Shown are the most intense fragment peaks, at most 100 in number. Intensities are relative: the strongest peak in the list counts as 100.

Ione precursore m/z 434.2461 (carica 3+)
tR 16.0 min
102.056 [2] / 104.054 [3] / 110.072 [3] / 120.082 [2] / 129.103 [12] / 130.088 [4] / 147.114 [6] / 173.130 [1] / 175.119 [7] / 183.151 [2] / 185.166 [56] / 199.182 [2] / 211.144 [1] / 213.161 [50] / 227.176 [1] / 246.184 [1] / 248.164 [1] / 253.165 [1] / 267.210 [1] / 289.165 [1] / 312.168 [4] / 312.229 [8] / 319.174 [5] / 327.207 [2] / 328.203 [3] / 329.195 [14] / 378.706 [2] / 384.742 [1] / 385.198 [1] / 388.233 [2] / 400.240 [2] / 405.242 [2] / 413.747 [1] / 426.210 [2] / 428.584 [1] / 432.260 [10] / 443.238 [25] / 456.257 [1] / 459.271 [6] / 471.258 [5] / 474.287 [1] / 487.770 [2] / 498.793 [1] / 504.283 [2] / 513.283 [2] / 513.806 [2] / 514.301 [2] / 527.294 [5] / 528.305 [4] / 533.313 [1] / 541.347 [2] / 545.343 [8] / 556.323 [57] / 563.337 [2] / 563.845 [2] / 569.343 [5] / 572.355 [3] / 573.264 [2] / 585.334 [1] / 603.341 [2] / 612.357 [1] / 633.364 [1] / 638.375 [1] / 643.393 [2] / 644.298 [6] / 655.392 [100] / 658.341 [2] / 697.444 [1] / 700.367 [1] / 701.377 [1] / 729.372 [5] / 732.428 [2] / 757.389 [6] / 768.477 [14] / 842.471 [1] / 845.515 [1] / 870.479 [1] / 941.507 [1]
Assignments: 175.119: y1 +R, 289.165: y2 +N, 388.233: y3 +V, 459.271: y4 +A, 572.355: y5 +L, 643.393: y6 +A, 527.294: b4, 658.341: b5 +M, 729.372: b6 +A, 842.471: b7 +L, 443.238: y8-H2O^2+, 253.165: b2-NH3, 701.377: a6, 102.056: imm. E, 104.054: imm. M
Candidate peptides:
#1 RIQEMALAVNR	probable
Error: +6.4 ppm | Cleavages seen: 7 of 10 | Neutral mass: 1299.716 Da | Order not shown by the fragments: R1-E4
Likely co-fragmented peptide: IREGLKEDIVK, 3+, precursor 433.93. Ions: 147.114: y1, 246.184: y2, 456.257: b4, 569.343: b5, 603.341: y5, 697.444: b6, 941.507: b8

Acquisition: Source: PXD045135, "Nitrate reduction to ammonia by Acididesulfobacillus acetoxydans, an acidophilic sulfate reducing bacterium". Sample from Acididesulfobacillus acetoxydans. Experimental condition: strain: DSM 29876; material: cells; medium: anoxic basal medium with glycerol and yeast extract; time: mid-exponential phase; treatment: nitrate as electron acceptor (20 mM nitrate). The digest was prepared with trypsin. The peptide ions were fragmented by HCD; the mass spectrometer was Orbitrap Exploris 480.